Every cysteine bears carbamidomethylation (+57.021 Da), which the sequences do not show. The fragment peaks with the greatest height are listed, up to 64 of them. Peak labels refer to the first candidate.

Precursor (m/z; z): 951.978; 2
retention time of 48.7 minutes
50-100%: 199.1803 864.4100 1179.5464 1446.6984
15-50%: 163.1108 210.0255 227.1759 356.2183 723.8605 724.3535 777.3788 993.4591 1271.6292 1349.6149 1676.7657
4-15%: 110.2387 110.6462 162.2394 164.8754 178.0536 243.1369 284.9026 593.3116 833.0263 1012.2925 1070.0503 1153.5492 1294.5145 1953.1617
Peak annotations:
ion	m/z
y_8	777.3788
y_9	864.4100
y_10	993.4591
y_11	1179.5464
y_14	1446.6984
y_14++	723.8605
y_16	1676.7657
b_2	227.1759
b_3	356.2183
a_2	199.1803
Match: IIETPGLWESGGSSSNIR - very likely, 90%
Mods: none
Chemical formula: C82H131N23O29
Matched intensity: 65%
Cleavages seen: 7 of 17
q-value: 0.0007
Precursor neutral mass: 1901.941 Da
Order not fixed by the main ion series: P5-L7, G11-R18

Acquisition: Digest: trypsin. Acquisition details: instrument Q Exactive, fragmentation HCD.